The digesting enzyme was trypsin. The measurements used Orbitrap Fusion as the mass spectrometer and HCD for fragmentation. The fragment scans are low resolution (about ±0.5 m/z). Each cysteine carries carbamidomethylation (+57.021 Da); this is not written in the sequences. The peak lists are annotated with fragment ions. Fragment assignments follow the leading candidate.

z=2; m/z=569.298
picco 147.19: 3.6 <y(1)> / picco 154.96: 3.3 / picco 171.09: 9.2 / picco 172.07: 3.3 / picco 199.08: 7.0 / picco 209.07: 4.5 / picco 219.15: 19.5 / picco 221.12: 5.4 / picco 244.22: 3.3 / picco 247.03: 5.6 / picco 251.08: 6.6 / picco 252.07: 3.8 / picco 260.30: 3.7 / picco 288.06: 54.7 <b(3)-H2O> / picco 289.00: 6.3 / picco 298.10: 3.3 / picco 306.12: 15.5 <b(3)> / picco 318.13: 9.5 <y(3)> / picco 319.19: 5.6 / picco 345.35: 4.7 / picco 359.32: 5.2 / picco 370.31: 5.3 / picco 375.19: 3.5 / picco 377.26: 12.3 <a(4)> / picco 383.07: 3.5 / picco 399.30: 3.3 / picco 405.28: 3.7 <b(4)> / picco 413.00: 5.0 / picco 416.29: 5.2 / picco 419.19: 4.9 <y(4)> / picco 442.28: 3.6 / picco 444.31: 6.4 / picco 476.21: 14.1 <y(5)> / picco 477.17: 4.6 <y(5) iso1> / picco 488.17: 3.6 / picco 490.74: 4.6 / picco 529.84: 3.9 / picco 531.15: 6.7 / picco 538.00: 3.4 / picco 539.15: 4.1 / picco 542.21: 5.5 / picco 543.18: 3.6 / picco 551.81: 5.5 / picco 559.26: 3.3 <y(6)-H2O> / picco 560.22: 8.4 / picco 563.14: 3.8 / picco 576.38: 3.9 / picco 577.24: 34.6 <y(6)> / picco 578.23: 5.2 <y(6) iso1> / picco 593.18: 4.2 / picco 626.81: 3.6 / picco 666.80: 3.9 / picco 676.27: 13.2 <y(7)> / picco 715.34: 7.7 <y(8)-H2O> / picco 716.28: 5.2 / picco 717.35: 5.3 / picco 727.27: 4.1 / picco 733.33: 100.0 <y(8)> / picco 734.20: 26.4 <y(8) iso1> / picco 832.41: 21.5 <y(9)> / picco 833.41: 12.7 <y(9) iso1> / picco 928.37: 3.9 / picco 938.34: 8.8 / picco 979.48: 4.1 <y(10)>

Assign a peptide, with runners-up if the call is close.
GTFVGVTGTNGK 0.99

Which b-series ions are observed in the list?
b3 and b4.